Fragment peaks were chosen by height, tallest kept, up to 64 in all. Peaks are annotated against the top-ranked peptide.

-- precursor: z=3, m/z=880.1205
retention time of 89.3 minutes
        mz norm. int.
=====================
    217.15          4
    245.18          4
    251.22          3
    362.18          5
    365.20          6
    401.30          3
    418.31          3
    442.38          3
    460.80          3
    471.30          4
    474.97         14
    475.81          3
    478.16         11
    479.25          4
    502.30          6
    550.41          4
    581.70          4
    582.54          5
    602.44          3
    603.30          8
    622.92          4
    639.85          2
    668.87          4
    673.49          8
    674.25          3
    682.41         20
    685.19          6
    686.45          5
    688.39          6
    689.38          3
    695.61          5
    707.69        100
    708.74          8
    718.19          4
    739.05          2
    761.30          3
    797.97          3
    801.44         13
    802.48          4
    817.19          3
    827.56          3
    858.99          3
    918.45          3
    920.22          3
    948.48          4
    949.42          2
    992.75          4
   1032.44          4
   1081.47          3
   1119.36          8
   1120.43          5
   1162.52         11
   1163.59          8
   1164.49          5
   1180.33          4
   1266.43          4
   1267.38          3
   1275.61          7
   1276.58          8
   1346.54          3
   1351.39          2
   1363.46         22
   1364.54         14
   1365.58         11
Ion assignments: y4 = 502.30; y5 +T = 603.30; y6 +D = 718.19; y7 +V = 817.19; y8 +T = 918.45; y10 +SN = 1119.36; y11 +F = 1266.43; y12 +P = 1363.46; y12^2 = 682.41; y13^2 +I = 739.05; b2 +IH = 251.22; b3 +N = 365.20; b4 +I = 478.16; b6 +PL = 688.39; b7 +I = 801.44; b8 +M[Oxidation] = 948.48; b8^2 = 474.97; b10 +VD = 1162.52; b11 +I = 1275.61; y12-18^2 = 673.49; b4 13C = 479.25; b6 13C = 689.38; b7 13C = 802.48; b8 13C = 949.42; y10 13C = 1120.43; b10 13C = 1163.59; y11 13C = 1267.38; y12 13C = 1364.54
Best match: IHNIPLIM[Oxidation]VDIPFSNTVDTPEEK (prob. 99%)
Elemental formula: C118H188N28O38S
Precursor mass error: +1.4 ppm
Intensity explained: 46%
Cleavages seen: 15 of 22
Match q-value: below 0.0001
From protein: R-phenyllactate dehydratase, medium subunit (fldB, D6GTN5)
Location: 146-168
Taxon: Filifactor alocis
Neutral mass: 2637.340 Da
Residues the ladder does not order: I1-H2, P5-L6, V9-D10, S14-N15, P20-K23

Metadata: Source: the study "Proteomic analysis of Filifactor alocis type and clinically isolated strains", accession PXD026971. Sample origin: Filifactor alocis. The study compares the whole proteomes of a Filifactor alocis reference strain and nine clinical oral isolates by label-free quantification, in triplicate cultures per strain. Strains carrying the RTX toxin gene ftxA are compared with strains lacking it. Recorded for this sample: material: cells; medium: fastidious anaerobe agar; time: 3 days; extract: tryptic digest (PreOmics iST). Digestion enzyme: trypsin. Which instrument and fragmentation? Orbitrap Fusion and HCD. Fragment m/z values are accurate only to about 0.5.